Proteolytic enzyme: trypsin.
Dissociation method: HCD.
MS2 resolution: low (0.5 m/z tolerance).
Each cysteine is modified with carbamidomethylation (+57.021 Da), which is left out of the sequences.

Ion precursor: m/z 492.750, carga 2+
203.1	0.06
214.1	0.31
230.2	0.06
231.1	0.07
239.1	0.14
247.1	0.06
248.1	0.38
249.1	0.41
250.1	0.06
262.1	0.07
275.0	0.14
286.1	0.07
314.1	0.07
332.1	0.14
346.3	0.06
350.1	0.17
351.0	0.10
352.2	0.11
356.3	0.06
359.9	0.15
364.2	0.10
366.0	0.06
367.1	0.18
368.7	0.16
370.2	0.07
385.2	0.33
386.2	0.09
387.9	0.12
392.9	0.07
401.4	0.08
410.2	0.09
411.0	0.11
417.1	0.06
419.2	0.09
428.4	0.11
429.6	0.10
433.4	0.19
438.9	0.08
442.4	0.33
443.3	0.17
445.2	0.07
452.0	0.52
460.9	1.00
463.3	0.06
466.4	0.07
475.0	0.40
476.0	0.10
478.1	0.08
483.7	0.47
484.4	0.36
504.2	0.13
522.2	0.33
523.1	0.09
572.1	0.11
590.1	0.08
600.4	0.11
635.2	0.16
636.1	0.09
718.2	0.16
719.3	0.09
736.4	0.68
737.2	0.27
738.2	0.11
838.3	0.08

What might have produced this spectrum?
TM[+15.9949]TIHHTK - 99%

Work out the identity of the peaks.
248.1 [y2], 385.2 [y3], 522.2 [y4], 736.4 [y6], 368.7 [y6 2+], 442.4 [y7 2+], 249.1 [b2], 350.1 [b3], 463.3 [b4], 600.4 [b5], 838.3 [b7], 230.2 [y2-H2O], 367.1 [y3-H2O], 332.1 [b3-H2O], 445.2 [b4-H2O], 483.7 [precursor-H2O 2+], 386.2 [y3 13C], 523.1 [y4 13C]